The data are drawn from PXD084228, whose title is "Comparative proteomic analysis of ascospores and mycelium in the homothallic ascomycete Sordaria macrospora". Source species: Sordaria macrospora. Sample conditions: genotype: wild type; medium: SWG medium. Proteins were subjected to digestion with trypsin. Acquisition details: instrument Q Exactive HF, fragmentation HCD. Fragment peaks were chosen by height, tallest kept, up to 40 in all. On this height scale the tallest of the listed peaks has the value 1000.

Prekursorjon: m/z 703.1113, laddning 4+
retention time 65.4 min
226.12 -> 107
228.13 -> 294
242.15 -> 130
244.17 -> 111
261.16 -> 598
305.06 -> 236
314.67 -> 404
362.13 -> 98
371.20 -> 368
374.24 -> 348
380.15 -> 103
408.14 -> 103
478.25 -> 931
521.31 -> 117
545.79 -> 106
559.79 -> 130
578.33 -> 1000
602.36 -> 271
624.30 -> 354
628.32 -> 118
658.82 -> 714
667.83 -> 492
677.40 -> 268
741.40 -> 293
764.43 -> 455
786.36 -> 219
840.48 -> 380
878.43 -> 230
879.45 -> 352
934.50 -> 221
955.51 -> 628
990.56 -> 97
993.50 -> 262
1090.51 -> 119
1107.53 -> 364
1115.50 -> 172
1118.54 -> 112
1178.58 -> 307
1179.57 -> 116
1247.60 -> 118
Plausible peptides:
- IAPPAPHQIVDYESLANNDSVGFLNK [high, 90%]
Modified residues: none | Error: +2.8 ppm | Intensity explained: 37% | From protein: UTP--glucose-1-phosphate uridylyltransferase (SMACR_04810, A0A8S8ZWD4)
Annotation:
| m/z | ion |
|---|---|
| 261.16 | y2 |
| 374.24 | y3 |
| 408.14 | int(DYE) |
| 521.31 | y4 |
| 578.33 | y5 |
| 628.32 | int(PPAPHQ) |
| 677.40 | y6 |
| 764.43 | y7 |
| 879.45 | y8 |
| 993.50 | y9 |
| 1090.51 | y10-NH3 |
| 1107.53 | y10 |
| 1178.58 | y11 |